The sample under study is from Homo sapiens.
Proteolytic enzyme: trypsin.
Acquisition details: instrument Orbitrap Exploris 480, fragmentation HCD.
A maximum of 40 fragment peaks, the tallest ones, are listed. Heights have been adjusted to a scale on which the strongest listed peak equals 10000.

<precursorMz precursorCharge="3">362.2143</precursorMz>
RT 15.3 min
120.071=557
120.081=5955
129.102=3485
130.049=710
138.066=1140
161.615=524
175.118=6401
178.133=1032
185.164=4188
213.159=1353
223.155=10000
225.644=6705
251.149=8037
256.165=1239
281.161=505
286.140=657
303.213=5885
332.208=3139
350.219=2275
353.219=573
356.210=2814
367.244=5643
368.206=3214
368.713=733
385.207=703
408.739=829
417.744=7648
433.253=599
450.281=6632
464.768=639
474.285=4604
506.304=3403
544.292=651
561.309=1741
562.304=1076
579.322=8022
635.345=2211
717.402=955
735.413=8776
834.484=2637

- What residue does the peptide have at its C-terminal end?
  Arginine, symbol R.

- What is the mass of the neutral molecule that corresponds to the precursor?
  Taking the proton mass 1.00728 off the m/z and then multiplying by 3 gives 1083.621 Da.

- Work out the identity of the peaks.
  175.118 [y1 +R], 303.213 [y2 +K], 450.281 [y3 +F], 225.644 [y3++], 579.322 [y4 +E], 735.413 [y5 +K[+27.9949]], 368.206 [y5++], 834.484 [y6 +V], 417.744 [y6++], 474.285 [y7++ +I], 251.149 [b2 +HI], 350.219 [b3 +V], 506.304 [b4 +K[+27.9949]], 635.345 [b5 +E], 433.253 [y3-NH3], 561.309 [y4-H2O], 281.161 [y4-H2O++], 717.402 [y5-H2O], 408.739 [y6-H2O++], 332.208 [b3-H2O], 223.155 [a2], 356.210 [parent-H2O+++], 185.164 [internal-IV-CO], 213.159 [internal-IV], 256.165 [internal-VK[+27.9949]], 286.140 [internal-K[+27.9949]E], 385.207 [internal-VK[+27.9949]E], 120.081 [Imm-F]

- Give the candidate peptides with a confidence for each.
  1. HIVK[+27.9949]EFKR, probability 0.90

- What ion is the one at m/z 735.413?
  m/z 735.413 is due to y5, that is, the last 5 residues (KEFKR), charge 1+.

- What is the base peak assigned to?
  m/z: 223.155 | Ion: a2 | Description: the first 2 residues (HI), charge 1+, minus CO